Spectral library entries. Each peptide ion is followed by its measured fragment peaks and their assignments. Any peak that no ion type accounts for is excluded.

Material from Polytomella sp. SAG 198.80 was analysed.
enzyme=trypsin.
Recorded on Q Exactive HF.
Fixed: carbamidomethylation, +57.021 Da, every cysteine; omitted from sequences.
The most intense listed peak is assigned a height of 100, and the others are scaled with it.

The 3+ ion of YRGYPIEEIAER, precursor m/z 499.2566
136.076/3 imm. Y,175.119/7 y1,259.093/2 internal EE,287.135/2 y2-NH3,303.145/2 b2-NH3
319.158/16 b5(2+),320.167/2 b2,358.173/5 y3-NH3,372.174/2 internal IEE,375.199/25 y3
377.193/2 b3,488.283/28 y4,512.262/30 a4,540.256/86 b4,599.316/11 y5-H2O
617.326/43 y5,722.398/44 a6,728.355/25 y6-H2O,746.366/100 y6,750.396/27 b6
851.440/11 a7,859.456/6 y7,879.433/27 b7,980.477/19 a8,1008.473/21 b8
Estimated confidence: 0.99

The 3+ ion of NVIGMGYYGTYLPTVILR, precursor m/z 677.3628
136.076/9 imm. Y,171.113/2 internal IG,175.119/4 y1,185.165/4 internal VI-CO,186.124/7 a2
201.124/2 internal TV,211.145/1 internal LP,213.160/2 internal VI,214.119/3 b2,271.175/2 y2-NH3
327.200/2 b3,341.216/2 y6-NH3(2+),349.730/4 y6(2+),384.220/2 b4,401.286/2 y3
500.346/3 y4,601.402/7 y5,698.454/100 y6,811.540/8 y7,974.600/12 y8
1132.659/14 y10
Estimated confidence: 0.99

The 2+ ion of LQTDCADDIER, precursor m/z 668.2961
175.119/2 y1,225.123/2 b2-NH3,242.150/3 b2,417.246/6 y3,532.271/9 y4
602.750/5 y10-H2O(2+),647.300/9 y5,718.340/13 y6,861.335/2 y7-NH3,878.367/32 y7
976.369/3 y8-NH3,993.394/24 y8,1094.441/100 y9,1205.485/18 y10-NH3
Estimated confidence: 0.99

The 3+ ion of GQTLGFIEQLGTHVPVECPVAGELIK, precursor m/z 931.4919
186.087/3 b2,269.124/4 b3-H2O,287.135/3 b3,382.208/1 b4-H2O,395.202/1 internal GTHV
454.227/1 internal PVAGE,486.202/1 internal PVEC,559.343/3 y5,586.293/2 b6-H2O,604.307/1 b6
630.381/3 y6,682.315/2 internal PVECPV,826.503/9 y8,846.434/2 b8,986.527/7 y9
1038.528/9 y19(2+),1115.578/5 y10,1197.124/19 y22(2+),1311.692/100 y12,1410.743/12 y13
Estimated confidence: 0.99